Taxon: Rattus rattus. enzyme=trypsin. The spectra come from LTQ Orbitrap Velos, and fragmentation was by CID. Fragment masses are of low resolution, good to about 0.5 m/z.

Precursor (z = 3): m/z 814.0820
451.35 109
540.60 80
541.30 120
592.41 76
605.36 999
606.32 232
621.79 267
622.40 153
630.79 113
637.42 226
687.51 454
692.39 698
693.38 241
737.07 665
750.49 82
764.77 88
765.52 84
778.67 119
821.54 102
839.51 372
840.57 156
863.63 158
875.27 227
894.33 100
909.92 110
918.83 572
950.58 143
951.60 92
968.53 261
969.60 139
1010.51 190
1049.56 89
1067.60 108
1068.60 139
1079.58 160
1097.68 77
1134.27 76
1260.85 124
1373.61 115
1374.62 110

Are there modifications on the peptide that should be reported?
Yes. To be listed: an iTRAQ 8-plex tag on the N-terminus and oxidation on M17.

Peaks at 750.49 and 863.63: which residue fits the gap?
Gap: 113.14 | Match: leucine or isoleucine (L/I) | Residue mass: 113.08

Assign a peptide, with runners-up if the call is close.
[+304.2054]-SAATDIFSYLVEFSPSM[+15.9949]VR
Confidence: 0.99

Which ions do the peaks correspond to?
605.36 y5
606.32 y5 iso1
621.79 b9-H2O(2+)
630.79 b9(2+)
687.51 b10(2+)
692.39 y6
693.38 y6 iso1
737.07 b11(2+)
750.49 b5
821.54 y7-H2O
839.51 y7
840.57 y7 iso1
863.63 b6
875.27 b13(2+)
918.83 b14(2+)
950.58 y8-H2O
951.60 y8-H2O iso1
968.53 y8
969.60 y8 iso1
1010.51 b7 or b16(2+)
1067.60 y9
1079.58 b8-H2O
1097.68 b8
1260.85 b9
1373.61 b10
1374.62 b10 iso1

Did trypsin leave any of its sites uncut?
No.

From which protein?
RCG23322, isoform CRA_a (Ppp4r3b, A6JQA6, Rattus norvegicus), residues 381 to 399.

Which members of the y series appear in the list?
y5, y6, y7, y8 and y9.